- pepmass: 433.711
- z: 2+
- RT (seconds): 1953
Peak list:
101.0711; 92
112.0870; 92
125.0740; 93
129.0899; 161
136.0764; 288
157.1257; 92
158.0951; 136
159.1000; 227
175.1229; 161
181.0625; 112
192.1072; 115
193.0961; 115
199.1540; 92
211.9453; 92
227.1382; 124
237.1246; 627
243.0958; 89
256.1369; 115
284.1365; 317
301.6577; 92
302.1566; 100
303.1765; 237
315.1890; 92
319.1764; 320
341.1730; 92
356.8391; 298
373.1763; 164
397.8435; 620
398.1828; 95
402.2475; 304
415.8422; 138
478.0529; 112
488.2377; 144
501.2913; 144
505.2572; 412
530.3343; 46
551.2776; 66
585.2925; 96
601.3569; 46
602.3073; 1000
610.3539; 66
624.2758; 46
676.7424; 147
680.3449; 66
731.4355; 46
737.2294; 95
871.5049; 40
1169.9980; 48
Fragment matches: y3 319.18 | y4 505.26 | y5 602.31 | y5 2+ 301.66 | y1-NH3 158.10 | a2 237.12 | immonium R-NH3 112.09 | immonium Y 136.08
Putative IDs:
1. TYPWGSR (confidence 90%)
Modifications: none
Theoretical neutral mass: 865.4083 Da
Explained intensity: 36%
Cleavages seen: 3 of 6
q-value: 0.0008
Source protein: mannose-6-phosphate isomerase (Cgl0748, Q8NSC8)
Location: 10-16

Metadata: Taxonomy: Corynebacterium glutamicum ATCC 13032. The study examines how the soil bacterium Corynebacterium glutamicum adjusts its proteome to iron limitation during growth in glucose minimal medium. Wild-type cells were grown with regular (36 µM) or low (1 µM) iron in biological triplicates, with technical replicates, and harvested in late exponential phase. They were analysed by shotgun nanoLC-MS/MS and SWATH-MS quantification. Sample conditions: strain: ATCC 13032; genotype: wild type; material: cells; medium: glucose minimal medium; time: late exponential phase; treatment: regular iron; dose: 36 µM iron. enzyme=trypsin. Recorded on TripleTOF 6600.